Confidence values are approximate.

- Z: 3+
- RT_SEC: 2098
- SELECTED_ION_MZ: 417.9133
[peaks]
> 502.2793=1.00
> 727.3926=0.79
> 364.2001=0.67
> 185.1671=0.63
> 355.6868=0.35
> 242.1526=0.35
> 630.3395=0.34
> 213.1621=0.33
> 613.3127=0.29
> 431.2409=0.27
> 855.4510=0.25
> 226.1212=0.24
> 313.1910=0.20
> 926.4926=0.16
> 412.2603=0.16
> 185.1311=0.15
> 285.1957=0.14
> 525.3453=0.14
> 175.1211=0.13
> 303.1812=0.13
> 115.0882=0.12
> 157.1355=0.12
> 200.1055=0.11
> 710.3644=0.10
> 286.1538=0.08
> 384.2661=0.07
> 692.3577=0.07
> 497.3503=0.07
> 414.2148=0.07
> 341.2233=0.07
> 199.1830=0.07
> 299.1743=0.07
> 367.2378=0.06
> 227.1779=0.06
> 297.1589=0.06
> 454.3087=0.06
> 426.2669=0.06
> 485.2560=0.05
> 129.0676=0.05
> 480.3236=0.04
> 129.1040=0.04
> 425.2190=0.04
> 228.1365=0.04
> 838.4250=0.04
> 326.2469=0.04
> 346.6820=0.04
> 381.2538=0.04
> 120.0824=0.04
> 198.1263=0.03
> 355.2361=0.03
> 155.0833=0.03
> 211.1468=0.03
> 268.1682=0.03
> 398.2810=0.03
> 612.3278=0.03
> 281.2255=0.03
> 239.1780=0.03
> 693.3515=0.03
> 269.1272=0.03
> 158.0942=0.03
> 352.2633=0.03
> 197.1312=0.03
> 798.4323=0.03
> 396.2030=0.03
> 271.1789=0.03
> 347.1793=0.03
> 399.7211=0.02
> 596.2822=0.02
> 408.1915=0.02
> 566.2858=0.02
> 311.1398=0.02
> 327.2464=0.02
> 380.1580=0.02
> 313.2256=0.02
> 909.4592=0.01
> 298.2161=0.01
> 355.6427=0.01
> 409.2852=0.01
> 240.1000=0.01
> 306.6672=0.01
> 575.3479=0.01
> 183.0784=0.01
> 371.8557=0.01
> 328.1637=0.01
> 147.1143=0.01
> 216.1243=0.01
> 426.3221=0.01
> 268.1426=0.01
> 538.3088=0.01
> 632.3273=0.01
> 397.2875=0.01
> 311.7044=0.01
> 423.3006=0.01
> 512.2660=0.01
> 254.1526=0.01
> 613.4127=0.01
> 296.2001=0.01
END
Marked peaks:
mz,ion
129.0676,int AG
157.1355,int LA-CO
158.0942,y1-NH3
175.1211,y1
185.1311,int LA
185.1671,a2
198.1263,int PQ-CO
199.1830,int LL-CO
200.1055,int QA
213.1621,b2
216.1243,y3++
226.1212,int PQ
227.1779,int LL
242.1526,int LAG
286.1538,y2-NH3
297.1589,int APQ
298.2161,int LLA
303.1812,y2
313.1910,int LAGA
326.2469,b3
328.1637,int QAQ
355.2361,int LLAG
355.6868,y6-NH3++
364.2001,y6++
397.2875,b4
399.7211,y7++
414.2148,y3-NH3
425.2190,int PQAQ
431.2409,y3
454.3087,b5
485.2560,y4-NH3
497.3503,a6
502.2793,y4
525.3453,b6
613.3127,y5-NH3
630.3395,y5
710.3644,y6-NH3
727.3926,y6
798.4323,y7
838.4250,y8-NH3
855.4510,y8
909.4592,y9-NH3
926.4926,y9
Match: VLLAGAPQAQQR
Match probability: 99%
Modifications: none
Chemical formula: C54H94N18O16
Bond coverage: 10 of 11
Protein: Lysyl oxidase homolog 1 (LOXL1, Q08397)
Precursor neutral mass: 1250.718 Da
Order taken from the database: V1-L2

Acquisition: The sample originates from Homo sapiens. Digested with trypsin. Fragmentation | HCD.